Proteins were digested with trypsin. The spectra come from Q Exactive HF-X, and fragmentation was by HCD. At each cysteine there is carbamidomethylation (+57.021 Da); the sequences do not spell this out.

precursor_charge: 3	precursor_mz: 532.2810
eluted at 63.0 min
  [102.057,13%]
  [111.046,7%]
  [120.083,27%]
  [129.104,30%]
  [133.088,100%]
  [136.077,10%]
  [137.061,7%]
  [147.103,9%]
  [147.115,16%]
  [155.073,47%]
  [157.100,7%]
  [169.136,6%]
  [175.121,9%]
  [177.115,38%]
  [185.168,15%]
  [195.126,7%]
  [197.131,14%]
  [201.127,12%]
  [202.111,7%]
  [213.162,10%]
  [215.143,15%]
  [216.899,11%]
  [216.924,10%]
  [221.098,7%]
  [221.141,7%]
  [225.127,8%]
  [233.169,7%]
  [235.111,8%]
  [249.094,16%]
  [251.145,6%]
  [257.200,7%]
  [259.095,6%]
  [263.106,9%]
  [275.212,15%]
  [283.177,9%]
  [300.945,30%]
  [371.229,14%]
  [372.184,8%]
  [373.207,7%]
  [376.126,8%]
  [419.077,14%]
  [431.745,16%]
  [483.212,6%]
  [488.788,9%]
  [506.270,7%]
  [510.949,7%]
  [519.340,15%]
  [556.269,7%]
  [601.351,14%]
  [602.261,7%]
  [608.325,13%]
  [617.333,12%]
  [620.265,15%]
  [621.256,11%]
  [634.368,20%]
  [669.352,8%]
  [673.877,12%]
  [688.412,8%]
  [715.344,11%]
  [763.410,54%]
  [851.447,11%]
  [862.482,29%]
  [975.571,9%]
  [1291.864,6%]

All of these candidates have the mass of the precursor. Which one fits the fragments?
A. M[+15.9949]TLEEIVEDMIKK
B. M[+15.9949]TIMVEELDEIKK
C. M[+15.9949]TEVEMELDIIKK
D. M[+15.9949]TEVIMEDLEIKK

A fits best.

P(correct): 99%
Peak labels: 102.057 (immonium E), 129.104 (y1-18), 147.115 (y1), 221.098 (a2), 249.094 (b2), 257.200 (y2-18), 275.212 (y2), 372.184 (int LEE), 373.207 (y6-18^2+), 376.126 (int EDM), 431.745 (y7^2+), 510.949 (prec-64^3+), 519.340 (y4), 556.269 (b5-64), 602.261 (b5-18), 608.325 (y10-18^2+), 617.333 (y10^2+), 620.265 (b5), 634.368 (y5), 669.352 (b6-64), 673.877 (y11^2+), 715.344 (b6-18), 763.410 (y6), 862.482 (y7), 975.571 (y8)